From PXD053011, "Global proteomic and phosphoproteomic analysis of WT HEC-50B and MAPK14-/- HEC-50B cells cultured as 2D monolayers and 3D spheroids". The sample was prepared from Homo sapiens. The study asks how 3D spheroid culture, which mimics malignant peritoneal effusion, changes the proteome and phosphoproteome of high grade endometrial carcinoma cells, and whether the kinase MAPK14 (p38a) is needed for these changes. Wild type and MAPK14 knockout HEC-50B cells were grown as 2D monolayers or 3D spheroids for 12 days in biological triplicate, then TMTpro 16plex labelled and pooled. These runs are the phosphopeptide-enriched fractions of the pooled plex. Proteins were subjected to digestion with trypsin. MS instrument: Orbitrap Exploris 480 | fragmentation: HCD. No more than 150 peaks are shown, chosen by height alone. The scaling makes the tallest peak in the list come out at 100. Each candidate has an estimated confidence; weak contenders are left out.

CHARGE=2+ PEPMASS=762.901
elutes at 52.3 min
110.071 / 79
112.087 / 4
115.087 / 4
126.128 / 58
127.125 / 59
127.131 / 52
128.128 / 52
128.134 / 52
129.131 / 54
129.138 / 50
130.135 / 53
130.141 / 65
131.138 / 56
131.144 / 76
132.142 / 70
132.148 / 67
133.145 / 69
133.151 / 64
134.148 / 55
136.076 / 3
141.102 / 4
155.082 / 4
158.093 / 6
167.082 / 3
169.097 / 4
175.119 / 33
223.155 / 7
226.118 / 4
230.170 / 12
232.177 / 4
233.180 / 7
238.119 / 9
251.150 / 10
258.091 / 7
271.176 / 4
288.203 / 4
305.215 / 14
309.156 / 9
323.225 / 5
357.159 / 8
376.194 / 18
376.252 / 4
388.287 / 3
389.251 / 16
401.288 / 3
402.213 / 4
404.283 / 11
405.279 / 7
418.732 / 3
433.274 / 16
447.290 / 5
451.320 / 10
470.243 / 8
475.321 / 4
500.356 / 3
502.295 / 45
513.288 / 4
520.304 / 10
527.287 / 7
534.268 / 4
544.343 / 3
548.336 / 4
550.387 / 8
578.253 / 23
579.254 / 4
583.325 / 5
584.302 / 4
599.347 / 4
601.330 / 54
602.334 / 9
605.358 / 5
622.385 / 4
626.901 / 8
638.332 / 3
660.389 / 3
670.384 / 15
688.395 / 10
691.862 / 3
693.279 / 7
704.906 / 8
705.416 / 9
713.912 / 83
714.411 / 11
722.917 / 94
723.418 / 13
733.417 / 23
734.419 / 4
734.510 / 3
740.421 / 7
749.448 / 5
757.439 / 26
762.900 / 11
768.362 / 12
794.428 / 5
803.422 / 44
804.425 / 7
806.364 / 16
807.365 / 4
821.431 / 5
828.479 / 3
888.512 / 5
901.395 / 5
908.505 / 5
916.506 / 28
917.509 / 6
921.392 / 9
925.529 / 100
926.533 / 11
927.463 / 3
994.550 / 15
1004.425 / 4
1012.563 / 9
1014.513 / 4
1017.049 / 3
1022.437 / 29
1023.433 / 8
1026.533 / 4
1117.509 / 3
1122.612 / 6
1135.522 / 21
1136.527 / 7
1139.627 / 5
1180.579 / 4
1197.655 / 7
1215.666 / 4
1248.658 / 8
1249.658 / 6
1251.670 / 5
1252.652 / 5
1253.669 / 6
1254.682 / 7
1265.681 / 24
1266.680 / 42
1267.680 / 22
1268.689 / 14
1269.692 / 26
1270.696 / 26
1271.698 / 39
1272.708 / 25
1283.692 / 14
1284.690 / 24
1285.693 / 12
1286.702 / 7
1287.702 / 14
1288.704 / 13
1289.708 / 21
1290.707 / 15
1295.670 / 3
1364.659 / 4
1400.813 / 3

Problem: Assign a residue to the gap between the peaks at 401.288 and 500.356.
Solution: A gap of 99.068 fits valine (V), residue mass 99.068.

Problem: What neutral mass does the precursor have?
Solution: Neutral mass: 1523.787 Da; formula: (m/z − 1.00728) × 2.

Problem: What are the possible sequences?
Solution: (+304.21)-QS(+79.97)PAPC(+57.02)VLLR [near certain, 99%]

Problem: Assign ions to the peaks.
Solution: R-NH3 immonium (112.087); reporter (126.128); reporter (127.125); reporter (127.131); reporter (128.128); reporter (128.134); reporter (129.131); reporter (129.138); reporter (130.135); reporter (130.141); reporter (131.138); reporter (131.144); reporter (132.142); reporter (132.148); reporter (133.145); reporter (133.151); reporter (134.148); y1-NH3 (158.093); y1 (175.119); y2-NH3 (271.176); y2 (288.203); tag ion (305.215); PC(+57.02)V internal (357.159); y3 (401.288); a1 (405.279); b1 (433.274); PC(+57.02)VL internal (470.243); y4 (500.356); b2-H3PO4 (502.295); PC(+57.02)VLL internal (583.325); b3-H3PO4 (599.347); PAPC(+57.02)VL internal (638.332); y5 (660.389); b4-H3PO4 (670.384); parent-H3PO4²⁺ (713.912); parent-H3PO4²⁺+i (714.411); y6 (757.439); parent²⁺ (762.900); b4 (768.362); y7 (828.479); y8-NH3 (908.505); y8 (925.529); y8+i (926.533); b6-H3PO4 (927.463); y9-H3PO4 (994.550); b7-H3PO4 (1026.533); b8-H3PO4 (1139.627)

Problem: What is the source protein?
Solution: FH1/FH2 domain-containing protein 1 (FHOD1, Q9Y613), residues 497 to 506.

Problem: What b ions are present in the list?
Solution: b1 and b4.

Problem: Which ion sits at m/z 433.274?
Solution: m/z 433.274 represents b1, namely the first residue (Q), charge 1+.

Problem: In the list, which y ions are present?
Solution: y1, y2, y3, y4, y5, y6, y7 and y8.